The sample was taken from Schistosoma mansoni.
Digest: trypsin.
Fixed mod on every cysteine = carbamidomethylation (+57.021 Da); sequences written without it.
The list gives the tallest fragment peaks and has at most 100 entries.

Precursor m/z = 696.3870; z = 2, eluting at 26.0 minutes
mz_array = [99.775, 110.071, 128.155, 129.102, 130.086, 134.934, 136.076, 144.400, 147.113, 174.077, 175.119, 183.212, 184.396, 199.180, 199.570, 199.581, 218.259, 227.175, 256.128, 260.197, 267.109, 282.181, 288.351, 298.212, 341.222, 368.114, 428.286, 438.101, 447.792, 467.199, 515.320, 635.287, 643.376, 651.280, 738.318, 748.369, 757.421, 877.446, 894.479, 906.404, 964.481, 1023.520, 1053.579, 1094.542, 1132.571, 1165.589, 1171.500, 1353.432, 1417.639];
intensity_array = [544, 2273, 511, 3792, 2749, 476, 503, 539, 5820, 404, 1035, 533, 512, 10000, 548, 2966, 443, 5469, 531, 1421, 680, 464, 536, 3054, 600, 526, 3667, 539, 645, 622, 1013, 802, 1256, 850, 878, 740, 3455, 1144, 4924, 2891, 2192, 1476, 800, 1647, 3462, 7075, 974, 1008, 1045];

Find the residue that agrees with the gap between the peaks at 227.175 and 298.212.
The gap is 71.037, which matches alanine (A), residue mass 71.037.

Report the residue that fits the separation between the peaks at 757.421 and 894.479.
Spacing 137.058 -> histidine (H), residue mass 137.059.

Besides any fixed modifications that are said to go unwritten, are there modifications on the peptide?
No, none to report.

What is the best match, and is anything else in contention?
LIAAEHNQSPAIK
Probability: 99%

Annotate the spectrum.
147.113: y1 | 260.197: y2 | 428.286: y4 | 515.320: y5 | 643.376: y6 | 757.421: y7 | 894.479: y8 | 1023.520: y9 | 1165.589: y11 | 227.175: b2 | 298.212: b3 | 877.446: b8 | 964.481: b9 | 1132.571: b11 | 129.102: y1-H2O | 130.086: y1-NH3 | 199.180: a2 | 256.128: SPA internal | 267.109: EH internal | 282.181: PAI internal | 467.199: HNQS internal | 110.071: H immonium

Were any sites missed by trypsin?
No missed cleavages.